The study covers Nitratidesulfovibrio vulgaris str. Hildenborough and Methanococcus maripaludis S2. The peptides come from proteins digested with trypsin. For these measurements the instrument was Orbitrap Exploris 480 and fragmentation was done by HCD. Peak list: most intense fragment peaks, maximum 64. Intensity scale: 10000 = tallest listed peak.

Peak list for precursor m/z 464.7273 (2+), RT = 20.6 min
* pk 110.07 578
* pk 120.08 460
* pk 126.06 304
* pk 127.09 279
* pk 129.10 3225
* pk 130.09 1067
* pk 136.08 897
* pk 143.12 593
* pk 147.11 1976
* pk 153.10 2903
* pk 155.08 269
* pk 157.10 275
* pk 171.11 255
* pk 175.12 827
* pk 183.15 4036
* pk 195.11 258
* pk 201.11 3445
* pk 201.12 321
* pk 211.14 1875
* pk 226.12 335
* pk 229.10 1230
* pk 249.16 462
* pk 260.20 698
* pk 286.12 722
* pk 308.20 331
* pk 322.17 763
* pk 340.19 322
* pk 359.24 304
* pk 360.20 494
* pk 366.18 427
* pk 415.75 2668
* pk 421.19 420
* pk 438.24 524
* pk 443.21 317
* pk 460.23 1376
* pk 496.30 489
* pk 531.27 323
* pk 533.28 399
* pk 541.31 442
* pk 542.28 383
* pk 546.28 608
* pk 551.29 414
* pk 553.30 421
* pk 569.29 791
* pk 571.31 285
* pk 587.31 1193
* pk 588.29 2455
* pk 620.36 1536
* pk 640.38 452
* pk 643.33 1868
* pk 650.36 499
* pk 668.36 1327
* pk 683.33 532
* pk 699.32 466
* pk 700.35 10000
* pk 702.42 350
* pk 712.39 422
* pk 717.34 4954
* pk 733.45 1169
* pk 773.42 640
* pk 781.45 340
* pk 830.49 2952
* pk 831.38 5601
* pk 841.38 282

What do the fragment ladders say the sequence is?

Taking the precursor at m/z 464.7273 with its charge of 2+, we get a neutral mass of 927.440 Da.

y ladder (C-terminus first), start = water + proton (19.018):
y1 175.12: +156.10 = R
y3 360.20: +185.08 = possibly A + N, or G + Q (order not shown)
y4 546.28: +186.08 = W
y5 643.33: +97.05 = P
y6 700.35: +57.02 = G
y7 831.38: +131.03 = M
The gap from the last y ion to the whole peptide (MH+) is 97.07, which corresponds to P

The b ions, taken from the N-terminus, build up from a proton (1.007):
b2 229.10: +228.09 = possibly D + L/I, or E + V, or M + P, or N + N (order not shown)
b3 286.12: +57.02 = G

These singly charged ions give only part of the sequence: PMGPW<185.08>R.

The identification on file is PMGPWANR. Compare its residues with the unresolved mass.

185.08 = AN (calculated 185.080)
The whole peptide comes to 927.439 Da, against 927.440 measured.

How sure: 0.99
Assigned peaks: 700.35 [y6]; 831.38 [y7]; 201.11 [a2]; 643.33 [y5]; 229.10 [b2]; 175.12 [y1]; 322.17 [y5^2]; 286.12 [b3]; 546.28 [y4]; 683.33 [y6-NH3]; 360.20 [y3]